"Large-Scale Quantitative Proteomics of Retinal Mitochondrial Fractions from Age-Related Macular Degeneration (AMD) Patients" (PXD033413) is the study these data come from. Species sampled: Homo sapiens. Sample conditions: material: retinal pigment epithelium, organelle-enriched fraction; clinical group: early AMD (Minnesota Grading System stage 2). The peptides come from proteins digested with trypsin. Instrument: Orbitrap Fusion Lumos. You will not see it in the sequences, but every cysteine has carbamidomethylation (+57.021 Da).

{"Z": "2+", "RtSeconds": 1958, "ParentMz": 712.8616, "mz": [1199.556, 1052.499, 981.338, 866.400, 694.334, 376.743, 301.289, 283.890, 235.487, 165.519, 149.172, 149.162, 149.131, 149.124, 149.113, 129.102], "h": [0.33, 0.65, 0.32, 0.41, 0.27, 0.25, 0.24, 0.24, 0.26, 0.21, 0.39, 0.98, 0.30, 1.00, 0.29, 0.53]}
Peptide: KPFSVSSTPTMSR (prob. 0.90)
Modified residues: none; Calculated mass: 1423.7129 Da; Precursor error: -3.0 ppm; Cleavages seen: 3 of 12; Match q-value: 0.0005; From protein: TATA element modulatory factor (TMF1, P82094); Residues: 922-934; Taxon: Homo sapiens
Identified fragments: 866.400: y8, 1052.499: y10, 1199.556: y11